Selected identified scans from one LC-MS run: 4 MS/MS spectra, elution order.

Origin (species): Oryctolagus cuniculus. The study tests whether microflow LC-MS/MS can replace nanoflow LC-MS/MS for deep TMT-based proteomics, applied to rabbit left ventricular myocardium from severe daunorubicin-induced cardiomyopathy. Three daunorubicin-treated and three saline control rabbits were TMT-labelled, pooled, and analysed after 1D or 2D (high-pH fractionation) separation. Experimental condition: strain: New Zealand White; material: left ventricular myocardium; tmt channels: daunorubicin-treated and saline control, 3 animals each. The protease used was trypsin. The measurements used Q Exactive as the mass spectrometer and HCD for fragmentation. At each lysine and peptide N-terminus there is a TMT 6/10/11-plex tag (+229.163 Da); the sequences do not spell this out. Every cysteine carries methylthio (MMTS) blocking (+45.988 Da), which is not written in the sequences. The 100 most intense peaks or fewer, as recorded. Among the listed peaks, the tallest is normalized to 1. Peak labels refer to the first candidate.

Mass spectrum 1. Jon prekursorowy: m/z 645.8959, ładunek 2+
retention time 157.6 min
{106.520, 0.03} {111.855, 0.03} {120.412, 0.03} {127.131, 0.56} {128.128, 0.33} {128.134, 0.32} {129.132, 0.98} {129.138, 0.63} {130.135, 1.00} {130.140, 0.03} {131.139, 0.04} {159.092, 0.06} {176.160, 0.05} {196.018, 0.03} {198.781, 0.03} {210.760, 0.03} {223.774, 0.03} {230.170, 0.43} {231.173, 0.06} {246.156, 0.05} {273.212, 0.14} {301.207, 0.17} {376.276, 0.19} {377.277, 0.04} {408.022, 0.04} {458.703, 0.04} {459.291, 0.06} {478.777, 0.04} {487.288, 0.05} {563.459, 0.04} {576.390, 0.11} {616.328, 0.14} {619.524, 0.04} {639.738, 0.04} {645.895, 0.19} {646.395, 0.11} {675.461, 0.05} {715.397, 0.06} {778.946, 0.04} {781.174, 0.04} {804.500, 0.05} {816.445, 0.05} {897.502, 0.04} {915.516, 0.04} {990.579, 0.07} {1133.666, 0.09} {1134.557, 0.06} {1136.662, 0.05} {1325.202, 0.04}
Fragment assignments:
376.276 → y1
576.390 → y3
675.461 → y4
804.500 → y5
990.579 → y6
301.207 → b1
487.288 → b2
616.328 → b3
715.397 → b4
816.445 → b5
915.516 → b6
897.502 → b6-H2O
273.212 → a1
459.291 → a2
645.895 → parent++
159.092 → imm. W
230.170 → cleaved tag
127.131 → reporter ion
128.128 → reporter ion
128.134 → reporter ion
129.132 → reporter ion
129.138 → reporter ion
130.135 → reporter ion
130.140 → reporter ion
131.139 → reporter ion
231.173 → cleaved tag 13C
377.277 → y1 13C
646.395 → parent++ 13C
Rank 1: AWEVTVK [99%]
Elemental formula: C55[13C]8H101N11[15N]2O15; Precursor neutral mass: 1289.777 Da

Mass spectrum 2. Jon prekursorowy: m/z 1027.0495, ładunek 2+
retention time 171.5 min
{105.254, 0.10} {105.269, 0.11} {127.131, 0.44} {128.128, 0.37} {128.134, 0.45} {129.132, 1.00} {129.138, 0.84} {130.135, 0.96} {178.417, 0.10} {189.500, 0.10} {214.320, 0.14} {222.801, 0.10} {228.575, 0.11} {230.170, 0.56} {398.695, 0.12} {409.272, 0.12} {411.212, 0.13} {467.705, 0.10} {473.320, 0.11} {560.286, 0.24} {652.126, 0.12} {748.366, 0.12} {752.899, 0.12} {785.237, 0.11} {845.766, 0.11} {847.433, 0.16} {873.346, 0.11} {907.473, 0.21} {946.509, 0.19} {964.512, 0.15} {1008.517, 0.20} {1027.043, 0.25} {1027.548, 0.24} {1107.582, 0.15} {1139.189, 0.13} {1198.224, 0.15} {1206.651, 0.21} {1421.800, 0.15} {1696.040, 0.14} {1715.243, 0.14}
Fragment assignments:
907.473 → y5
1008.517 → y6
1107.582 → y7
1206.651 → y8
560.286 → b3
748.366 → b5
847.433 → b6
946.509 → b7
1027.043 → parent++
230.170 → cleaved tag
127.131 → reporter ion
128.128 → reporter ion
128.134 → reporter ion
129.132 → reporter ion
129.138 → reporter ion
130.135 → reporter ion
1027.548 → parent++ 13C
Rank 1: NTDTSVVVTWEESK [90%]
Elemental formula: C84[13C]8H147N19[15N]2O31; Precursor neutral mass: 2052.084 Da

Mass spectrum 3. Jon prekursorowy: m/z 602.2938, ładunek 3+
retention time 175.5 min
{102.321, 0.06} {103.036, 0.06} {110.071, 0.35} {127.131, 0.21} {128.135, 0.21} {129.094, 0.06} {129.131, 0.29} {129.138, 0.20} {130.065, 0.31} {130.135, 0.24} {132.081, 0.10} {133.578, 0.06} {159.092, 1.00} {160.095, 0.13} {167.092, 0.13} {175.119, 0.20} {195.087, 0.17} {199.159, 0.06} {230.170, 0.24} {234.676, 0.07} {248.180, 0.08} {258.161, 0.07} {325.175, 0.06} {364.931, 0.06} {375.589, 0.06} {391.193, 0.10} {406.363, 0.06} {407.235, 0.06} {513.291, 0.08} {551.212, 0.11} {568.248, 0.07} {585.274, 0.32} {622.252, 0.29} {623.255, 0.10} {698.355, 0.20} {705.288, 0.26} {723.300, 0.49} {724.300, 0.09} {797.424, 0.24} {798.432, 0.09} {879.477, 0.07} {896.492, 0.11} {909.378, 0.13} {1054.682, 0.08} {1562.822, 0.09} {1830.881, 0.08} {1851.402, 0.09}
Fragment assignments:
175.119 → y1
391.193 → y3
585.274 → y5
698.355 → y6
797.424 → y7
896.492 → y8
551.212 → b3
622.252 → b4
723.300 → b5
909.378 → b6
568.248 → y5-NH3
705.288 → b5-H2O
167.092 → int. GH-CO
195.087 → int. GH
110.071 → imm. H
159.092 → imm. W
230.170 → cleaved tag
127.131 → reporter ion
128.135 → reporter ion
129.131 → reporter ion
129.138 → reporter ion
130.135 → reporter ion
160.095 → imm. W 13C
623.255 → b4 13C
724.300 → b5 13C
798.432 → y7 13C
Rank 1: DCGATWVVLGHSER [99%]
Elemental formula: C74[13C]4H122N21[15N]O23S2; Precursor neutral mass: 1803.860 Da

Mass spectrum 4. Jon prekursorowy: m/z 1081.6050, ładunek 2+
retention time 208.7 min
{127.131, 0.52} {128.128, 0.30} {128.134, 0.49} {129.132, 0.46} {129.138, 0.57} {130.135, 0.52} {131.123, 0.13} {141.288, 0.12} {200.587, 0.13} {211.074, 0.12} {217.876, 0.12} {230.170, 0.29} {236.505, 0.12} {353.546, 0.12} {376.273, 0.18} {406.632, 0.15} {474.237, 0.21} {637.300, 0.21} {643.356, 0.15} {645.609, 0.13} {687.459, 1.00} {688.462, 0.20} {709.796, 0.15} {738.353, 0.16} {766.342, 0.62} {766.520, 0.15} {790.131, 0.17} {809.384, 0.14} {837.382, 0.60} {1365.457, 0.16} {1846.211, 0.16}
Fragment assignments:
376.273 → y1
687.459 → y4
474.237 → b2
637.300 → b3
766.342 → b4
837.382 → b5
809.384 → a5
230.170 → cleaved tag
127.131 → reporter ion
128.128 → reporter ion
128.134 → reporter ion
129.132 → reporter ion
129.138 → reporter ion
130.135 → reporter ion
688.462 → y4 13C
Rank 1: DEYEAPTIVLDPTIK [90%]
Elemental formula: C93[13C]8H162N18[15N]2O31; Precursor neutral mass: 2161.195 Da